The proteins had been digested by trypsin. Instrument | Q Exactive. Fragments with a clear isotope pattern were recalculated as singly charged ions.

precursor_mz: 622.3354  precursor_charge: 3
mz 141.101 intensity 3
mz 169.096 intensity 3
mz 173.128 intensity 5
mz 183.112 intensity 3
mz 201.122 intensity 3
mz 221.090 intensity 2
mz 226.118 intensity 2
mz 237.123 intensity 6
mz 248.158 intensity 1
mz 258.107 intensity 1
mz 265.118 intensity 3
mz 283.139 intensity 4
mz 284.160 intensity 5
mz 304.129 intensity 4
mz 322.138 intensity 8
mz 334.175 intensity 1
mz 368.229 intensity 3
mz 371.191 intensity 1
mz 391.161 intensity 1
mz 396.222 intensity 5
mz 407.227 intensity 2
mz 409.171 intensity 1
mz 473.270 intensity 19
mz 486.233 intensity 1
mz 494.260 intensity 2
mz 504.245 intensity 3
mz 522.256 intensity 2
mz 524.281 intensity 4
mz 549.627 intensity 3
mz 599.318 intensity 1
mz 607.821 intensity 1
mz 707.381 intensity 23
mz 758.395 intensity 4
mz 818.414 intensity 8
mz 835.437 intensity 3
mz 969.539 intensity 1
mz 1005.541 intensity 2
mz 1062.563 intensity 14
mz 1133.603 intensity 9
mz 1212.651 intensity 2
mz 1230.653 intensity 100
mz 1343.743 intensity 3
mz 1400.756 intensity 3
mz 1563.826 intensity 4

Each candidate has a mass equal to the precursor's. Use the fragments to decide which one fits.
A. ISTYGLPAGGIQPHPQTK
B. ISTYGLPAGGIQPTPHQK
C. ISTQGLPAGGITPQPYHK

A. Number of matched b and y ions: 13 for A, 11 for B and 2 for C.

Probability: 0.99
Peak assignments:
m/z 248.158: y2
m/z 473.270: y4
m/z 707.381: y6
m/z 835.437: y7
m/z 1005.541: y9
m/z 1062.563: y10
m/z 1133.603: y11
m/z 1230.653: y12
m/z 1343.743: y13
m/z 1400.756: y14
m/z 1563.826: y15
m/z 201.122: b2
m/z 522.256: b5
m/z 818.414: y7-NH3
m/z 1212.651: y12-H2O
m/z 183.112: b2-H2O
m/z 284.160: b3-H2O
m/z 504.245: b5-H2O
m/z 173.128: a2
m/z 494.260: a5
m/z 141.101: internal PA-CO
m/z 169.096: internal PA
m/z 221.090: internal YG
m/z 226.118: internal QP
m/z 237.123: internal TY-CO
m/z 265.118: internal TY
m/z 283.139: internal PAGG
m/z 304.129: internal TYG-H2O
m/z 322.138: internal TYG
m/z 334.175: internal YGL
m/z 396.222: internal GIQP
m/z 409.171: internal STYG
m/z 524.281: internal PAGGIQ